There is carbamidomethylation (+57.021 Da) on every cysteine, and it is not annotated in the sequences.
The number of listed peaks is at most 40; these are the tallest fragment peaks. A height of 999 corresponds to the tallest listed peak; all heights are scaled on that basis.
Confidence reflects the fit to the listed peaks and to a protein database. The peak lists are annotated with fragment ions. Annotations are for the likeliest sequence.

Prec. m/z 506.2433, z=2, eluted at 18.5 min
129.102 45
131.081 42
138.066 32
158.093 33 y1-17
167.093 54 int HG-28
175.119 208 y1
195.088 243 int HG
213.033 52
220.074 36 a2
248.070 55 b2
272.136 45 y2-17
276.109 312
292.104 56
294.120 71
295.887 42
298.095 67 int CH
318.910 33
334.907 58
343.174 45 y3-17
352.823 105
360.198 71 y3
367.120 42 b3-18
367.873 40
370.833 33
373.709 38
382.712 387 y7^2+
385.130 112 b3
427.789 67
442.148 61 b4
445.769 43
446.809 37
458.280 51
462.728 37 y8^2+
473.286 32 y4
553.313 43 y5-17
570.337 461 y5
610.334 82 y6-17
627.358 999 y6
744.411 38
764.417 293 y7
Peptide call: SCHGPLANR - 99%
Formula: C40H66N16O13S | Share of listed intensity explained: 74% | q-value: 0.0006 | Measured neutral mass: 1010.472 Da | Cleavage: one end was not made by the enzyme | Order taken from the database: A7-N8

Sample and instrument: Source organism: Arabidopsis thaliana. Recorded for this sample: material: seedlings; genotype: expressing LTi6b-GFP; treatment: control bait LTi6b-GFP; time: 10 days old; extract: GFP-Trap immunoprecipitation, on-bead trypsin digest. The protein sample was treated with trypsin for digestion. Acquisition details: instrument Q Exactive, fragmentation HCD.